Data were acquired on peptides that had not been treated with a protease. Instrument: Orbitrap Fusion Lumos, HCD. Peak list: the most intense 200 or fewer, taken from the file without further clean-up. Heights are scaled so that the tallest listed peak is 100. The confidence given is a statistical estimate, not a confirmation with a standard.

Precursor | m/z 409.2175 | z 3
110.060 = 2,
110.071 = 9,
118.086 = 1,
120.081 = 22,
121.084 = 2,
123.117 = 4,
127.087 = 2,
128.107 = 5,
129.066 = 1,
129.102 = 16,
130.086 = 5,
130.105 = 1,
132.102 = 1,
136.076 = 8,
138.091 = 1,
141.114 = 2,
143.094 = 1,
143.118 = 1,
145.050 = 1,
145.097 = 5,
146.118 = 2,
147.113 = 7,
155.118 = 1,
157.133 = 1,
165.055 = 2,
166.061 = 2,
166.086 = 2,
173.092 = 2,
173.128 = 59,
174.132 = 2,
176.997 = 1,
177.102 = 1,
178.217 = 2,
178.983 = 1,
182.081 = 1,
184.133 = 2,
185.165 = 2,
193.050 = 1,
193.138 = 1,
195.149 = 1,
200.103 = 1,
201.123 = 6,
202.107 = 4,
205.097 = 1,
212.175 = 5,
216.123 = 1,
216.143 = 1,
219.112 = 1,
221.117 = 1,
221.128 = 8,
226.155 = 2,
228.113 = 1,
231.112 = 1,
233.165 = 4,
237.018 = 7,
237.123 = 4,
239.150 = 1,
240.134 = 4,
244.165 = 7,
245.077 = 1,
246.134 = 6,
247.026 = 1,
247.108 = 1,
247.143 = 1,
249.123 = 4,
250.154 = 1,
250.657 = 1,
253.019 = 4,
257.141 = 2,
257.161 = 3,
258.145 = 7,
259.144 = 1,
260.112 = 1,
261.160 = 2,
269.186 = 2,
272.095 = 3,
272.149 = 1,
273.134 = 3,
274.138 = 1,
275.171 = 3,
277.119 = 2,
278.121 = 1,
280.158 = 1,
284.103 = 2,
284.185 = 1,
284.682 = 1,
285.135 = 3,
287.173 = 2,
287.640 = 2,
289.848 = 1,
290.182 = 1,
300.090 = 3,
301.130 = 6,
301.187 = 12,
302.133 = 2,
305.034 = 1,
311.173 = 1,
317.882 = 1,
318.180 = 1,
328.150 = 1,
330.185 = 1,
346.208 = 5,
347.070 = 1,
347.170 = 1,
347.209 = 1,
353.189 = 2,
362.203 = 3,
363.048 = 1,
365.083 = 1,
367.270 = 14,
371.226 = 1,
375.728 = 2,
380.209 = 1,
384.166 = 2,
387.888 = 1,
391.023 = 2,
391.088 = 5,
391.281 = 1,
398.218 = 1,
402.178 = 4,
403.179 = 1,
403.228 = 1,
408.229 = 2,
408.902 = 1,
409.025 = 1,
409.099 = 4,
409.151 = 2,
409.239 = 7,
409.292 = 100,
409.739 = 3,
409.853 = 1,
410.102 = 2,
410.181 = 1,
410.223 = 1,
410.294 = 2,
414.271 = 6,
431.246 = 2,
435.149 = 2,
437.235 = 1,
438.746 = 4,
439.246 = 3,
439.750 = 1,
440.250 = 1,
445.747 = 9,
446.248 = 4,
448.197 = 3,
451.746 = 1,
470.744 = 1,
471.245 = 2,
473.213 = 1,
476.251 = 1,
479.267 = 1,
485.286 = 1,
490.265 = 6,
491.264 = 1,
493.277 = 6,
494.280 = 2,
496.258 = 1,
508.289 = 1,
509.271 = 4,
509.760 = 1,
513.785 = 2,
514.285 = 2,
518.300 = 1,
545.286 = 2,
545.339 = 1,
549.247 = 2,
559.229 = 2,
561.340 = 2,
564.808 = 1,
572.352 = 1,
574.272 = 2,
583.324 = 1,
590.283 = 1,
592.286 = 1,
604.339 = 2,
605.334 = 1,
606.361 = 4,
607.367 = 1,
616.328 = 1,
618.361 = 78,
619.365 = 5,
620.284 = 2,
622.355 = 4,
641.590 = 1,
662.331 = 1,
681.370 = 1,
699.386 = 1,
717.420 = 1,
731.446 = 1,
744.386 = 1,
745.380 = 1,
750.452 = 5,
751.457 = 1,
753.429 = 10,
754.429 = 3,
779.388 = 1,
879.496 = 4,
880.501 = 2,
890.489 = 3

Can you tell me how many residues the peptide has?
10 residues in total.

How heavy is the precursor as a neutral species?
Multiplying (m/z − 1.00728) by 3 gives a neutral mass of 1224.631 Da.

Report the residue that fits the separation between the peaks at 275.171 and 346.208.
Observed 71.037, residue mass 71.037, matched to alanine (A).

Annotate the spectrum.
147.113 [y_1 +K]; 275.171 [y_2 +Q]; 138.091 [y_2²⁺]; 346.208 [y_3 +A]; 493.277 [y_4 +F]; 247.143 [y_4²⁺]; 606.361 [y_5 +I]; 753.429 [y_6 +F]; 890.489 [y_7 +H]; 445.747 [y_7²⁺]; 173.092 [b_2 +AT]; 473.213 [b_4 +YH]; 620.284 [b_5 +F]; 129.102 [y_1-H2O]; 130.086 [y_1-NH3]; 257.161 [y_2-H2O]; 258.145 [y_2-NH3]; 476.251 [y_4-NH3]; 437.235 [y_7-NH3²⁺]; 145.097 [a_2]; 592.286 [a_5]; 347.170 [int(FAQ)]; 384.166 [int(TYH-H2O)]; 398.218 [int(HFI)]; 402.178 [int(TYH)]; 408.229 [int(FIF)]; 448.197 [int(YHF)]; 479.267 [int(FIFA)]; 545.286 [int(HFIF)]; 549.247 [int(TYHF)]; 110.071 [immonium H]; 120.081 [immonium F]; 136.076 [immonium Y]; 121.084 [immonium F isotope]; 130.105 [y_1-H2O isotope]; 347.209 [y_3 isotope]; 403.179 [int(TYH) isotope]; 446.248 [y_7²⁺ isotope]; 494.280 [y_4 isotope]; 607.367 [y_5 isotope]; 754.429 [y_6 isotope]

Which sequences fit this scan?
ATYHFIFAQK, 99%
Further peaks fit a co-eluting peptide: SLGFLGPK/2 at m/z 409.74, with 201.123 [b_2]; 244.165 [y_2]; 301.187 [y_3]; 414.271 [y_4]; 518.300 [b_5]; 561.340 [y_5]; 618.361 [y_6]; 731.446 [y_7]